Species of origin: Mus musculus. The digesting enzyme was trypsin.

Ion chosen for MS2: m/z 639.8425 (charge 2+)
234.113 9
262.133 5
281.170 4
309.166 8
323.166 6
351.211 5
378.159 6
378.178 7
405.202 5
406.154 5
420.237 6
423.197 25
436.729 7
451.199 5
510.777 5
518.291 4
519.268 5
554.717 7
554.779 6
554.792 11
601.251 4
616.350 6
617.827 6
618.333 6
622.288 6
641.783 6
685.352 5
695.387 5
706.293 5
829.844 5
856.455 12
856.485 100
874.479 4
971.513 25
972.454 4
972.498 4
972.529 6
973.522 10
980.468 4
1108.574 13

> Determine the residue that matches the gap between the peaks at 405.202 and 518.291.
Here the gap is 113.089, a match for leucine or isoleucine (L/I) with its residue mass of 113.084.

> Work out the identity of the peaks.
ion	m/z
y3 +TER	405.20
y4 +L	518.29
y7 +PQL	856.49
y8 +D	971.51
y9 +H	1108.57
y9(2+)	554.79
b3 +(+57.02)-IHD	423.20
b7	874.48
y7-17(2+)	420.24
b7-18	856.46

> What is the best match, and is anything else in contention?
(+57.02)-IHDPQLLTER (85%); or none of these (15%)

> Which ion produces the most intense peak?
The peak at m/z 856.485 belongs to y7, i.e. the last 7 residues (PQLLTER), charge 1+.

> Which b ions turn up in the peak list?
b3 and b7.